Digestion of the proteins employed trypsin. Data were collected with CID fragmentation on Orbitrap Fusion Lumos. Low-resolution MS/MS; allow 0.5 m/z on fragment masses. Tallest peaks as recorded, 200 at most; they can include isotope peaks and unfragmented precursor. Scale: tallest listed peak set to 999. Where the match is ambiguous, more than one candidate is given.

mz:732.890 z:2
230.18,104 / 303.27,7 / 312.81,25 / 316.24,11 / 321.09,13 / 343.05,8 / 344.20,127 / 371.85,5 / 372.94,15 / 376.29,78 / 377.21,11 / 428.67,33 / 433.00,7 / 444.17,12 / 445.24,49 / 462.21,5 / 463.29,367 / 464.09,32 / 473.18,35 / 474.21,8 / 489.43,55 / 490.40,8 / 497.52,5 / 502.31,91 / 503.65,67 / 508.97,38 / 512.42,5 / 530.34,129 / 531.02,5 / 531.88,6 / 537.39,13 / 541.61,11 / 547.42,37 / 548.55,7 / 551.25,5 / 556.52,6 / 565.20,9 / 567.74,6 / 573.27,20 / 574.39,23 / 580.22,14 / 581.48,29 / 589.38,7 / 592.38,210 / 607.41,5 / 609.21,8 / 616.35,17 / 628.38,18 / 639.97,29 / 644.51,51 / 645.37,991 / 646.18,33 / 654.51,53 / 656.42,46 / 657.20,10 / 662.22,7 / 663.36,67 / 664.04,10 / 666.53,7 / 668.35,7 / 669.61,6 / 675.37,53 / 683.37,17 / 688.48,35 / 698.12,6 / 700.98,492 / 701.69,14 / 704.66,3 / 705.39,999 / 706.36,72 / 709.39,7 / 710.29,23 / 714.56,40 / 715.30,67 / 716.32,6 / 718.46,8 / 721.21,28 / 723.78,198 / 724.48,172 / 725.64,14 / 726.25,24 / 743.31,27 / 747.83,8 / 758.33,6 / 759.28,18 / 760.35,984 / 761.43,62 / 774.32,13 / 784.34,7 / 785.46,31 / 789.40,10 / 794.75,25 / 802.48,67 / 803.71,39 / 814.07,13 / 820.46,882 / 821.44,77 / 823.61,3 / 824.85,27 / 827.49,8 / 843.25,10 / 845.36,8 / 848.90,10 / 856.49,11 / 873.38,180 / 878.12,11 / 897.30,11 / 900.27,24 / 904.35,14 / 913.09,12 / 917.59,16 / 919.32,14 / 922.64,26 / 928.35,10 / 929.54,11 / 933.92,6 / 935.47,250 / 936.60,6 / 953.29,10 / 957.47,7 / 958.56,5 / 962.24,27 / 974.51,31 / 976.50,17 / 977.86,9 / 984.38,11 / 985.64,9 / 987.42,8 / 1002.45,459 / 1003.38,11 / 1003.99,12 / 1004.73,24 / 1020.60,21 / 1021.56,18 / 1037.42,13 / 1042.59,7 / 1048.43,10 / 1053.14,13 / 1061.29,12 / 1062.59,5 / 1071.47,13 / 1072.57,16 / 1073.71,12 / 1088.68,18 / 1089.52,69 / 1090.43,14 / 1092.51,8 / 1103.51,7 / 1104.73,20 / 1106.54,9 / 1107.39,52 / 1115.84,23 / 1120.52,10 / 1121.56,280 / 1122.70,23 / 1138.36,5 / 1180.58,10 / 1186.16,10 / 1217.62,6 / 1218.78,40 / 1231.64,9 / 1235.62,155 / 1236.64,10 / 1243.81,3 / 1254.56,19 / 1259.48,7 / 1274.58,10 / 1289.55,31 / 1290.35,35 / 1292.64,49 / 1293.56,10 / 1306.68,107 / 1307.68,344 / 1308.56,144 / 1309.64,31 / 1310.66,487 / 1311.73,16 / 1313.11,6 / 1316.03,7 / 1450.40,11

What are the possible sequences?
1. (+229.16)-NWDDIESK(+229.16) [99%]

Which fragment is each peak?
b1 344.20
y1 376.29
y1 13C 377.21
y2-H2O 445.24
y2 463.29
a2 502.31
b2 530.34
y3-H2O 574.39
y3 592.38
b3 645.37
b3 13C 646.18
y4-NH3 688.48
y4 705.39
y4 13C 706.36
p-H2O++ 723.78
b4-NH3 743.31
b4 760.35
b4 13C 761.43
y5-H2O 802.48
y5 820.46
y5 13C 821.44
b5 873.38
y6 935.47
y6 13C 936.60
a6 974.51
b6 1002.45
b6 13C 1003.38
b7 1089.52
b7 13C 1090.43
y7 1121.56
y7 13C 1122.70

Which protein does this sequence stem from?
Centrosomal protein of 170 kDa (CEP170, Q5SW79), residues 1449 to 1456 (shared; other genes: 1).